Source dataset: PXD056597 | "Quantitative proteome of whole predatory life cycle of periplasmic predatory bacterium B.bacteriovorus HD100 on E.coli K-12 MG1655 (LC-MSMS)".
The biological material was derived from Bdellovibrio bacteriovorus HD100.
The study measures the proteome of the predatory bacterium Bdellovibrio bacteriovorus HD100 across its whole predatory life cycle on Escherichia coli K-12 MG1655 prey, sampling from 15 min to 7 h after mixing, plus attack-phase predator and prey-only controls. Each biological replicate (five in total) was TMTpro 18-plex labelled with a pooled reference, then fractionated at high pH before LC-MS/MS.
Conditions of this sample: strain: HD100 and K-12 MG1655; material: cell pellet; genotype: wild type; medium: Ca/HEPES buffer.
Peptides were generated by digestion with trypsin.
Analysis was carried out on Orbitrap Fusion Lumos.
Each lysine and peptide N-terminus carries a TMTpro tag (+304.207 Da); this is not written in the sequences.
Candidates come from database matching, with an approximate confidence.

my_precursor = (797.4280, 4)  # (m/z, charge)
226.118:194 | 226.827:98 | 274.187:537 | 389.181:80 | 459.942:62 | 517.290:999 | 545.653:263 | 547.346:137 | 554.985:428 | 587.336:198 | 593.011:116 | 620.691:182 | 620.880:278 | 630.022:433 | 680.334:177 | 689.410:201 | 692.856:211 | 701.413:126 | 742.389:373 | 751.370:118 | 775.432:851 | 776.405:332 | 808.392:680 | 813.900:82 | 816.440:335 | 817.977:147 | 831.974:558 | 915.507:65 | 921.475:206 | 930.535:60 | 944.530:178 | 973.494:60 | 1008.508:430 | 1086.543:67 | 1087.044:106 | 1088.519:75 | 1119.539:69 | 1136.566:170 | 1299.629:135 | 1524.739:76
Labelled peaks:
mz,ion
274.19,y2+
680.33,y6+
751.37,y7+
808.39,y8+
921.48,y9+
1008.51,y10+
1136.57,y11+
1299.63,y12+
1524.74,y14+
547.35,b4++
620.88,b5++
689.41,b6++
459.94,b6+++
775.43,b8++
517.29,b8+++
831.97,b9++
554.99,b9+++
587.34,b10+++
944.53,b11++
630.02,b11+++
1119.54,y11-NH3+
226.12,internal PQ
389.18,internal PQY
Best candidate: KLENFHGDLPQYQSLGASGFDVR (99%)
Formula: C131[13C]14H222N34[15N]4O42
Calculated monoisotopic mass: 3185.6755 Da
Intensity explained: 73%
Protein: Deoxyuridine 5'-triphosphate nucleotidohydrolase (dut, P61906)
Organism: Bdellovibrio bacteriovorus
Order not shown by the fragments: K1-N4, G7-D8, S18-D21, V22-R23